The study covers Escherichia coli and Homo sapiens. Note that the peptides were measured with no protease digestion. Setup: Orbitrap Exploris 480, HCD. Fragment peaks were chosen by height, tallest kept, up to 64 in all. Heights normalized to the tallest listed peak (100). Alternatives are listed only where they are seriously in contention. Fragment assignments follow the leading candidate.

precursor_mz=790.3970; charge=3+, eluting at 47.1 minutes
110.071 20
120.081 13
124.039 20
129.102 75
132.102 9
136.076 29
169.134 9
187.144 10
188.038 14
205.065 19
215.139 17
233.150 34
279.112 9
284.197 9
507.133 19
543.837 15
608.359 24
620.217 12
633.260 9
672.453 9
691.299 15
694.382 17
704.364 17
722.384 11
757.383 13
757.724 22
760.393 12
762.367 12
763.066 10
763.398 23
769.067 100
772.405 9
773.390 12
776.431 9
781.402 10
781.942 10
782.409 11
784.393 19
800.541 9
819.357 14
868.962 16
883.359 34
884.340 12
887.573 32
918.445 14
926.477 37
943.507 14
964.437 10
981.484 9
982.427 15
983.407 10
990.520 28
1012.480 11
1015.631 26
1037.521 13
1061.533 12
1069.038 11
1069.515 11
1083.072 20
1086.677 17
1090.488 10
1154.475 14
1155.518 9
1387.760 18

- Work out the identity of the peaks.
  132.102 → y(1) +L
233.150 → y(2) +T
672.453 → y(6)
800.541 → y(7) +K
887.573 → y(8) +S
1015.631 → y(9) +Q
1086.677 → y(10) +A
543.837 → y(10)^2
608.359 → y(11)^2 +E
1387.760 → y(13) +GD
694.382 → y(13)^2
868.962 → y(16)^2 +SYV
926.477 → y(17)^2 +D
990.520 → y(18)^2 +K
1083.072 → y(20)^2 +GQ
722.384 → y(20)^3
205.065 → b(2) +GM(ox)
633.260 → b(6)
883.359 → b(8) +SY
982.427 → b(9) +V
1154.475 → b(11) +GD
1012.480 → b(19)^2
1069.038 → b(20)^2 +L
215.139 → y(2)-18
964.437 → b(9)-18
1090.488 → b(11)-64
769.067 → p-64^3
784.393 → p-18^3
284.197 → internal-GIL
136.076 → immonium Y

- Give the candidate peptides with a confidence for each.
  GM(ox)GQKDSYVGDEAQSKRGILTL (firm)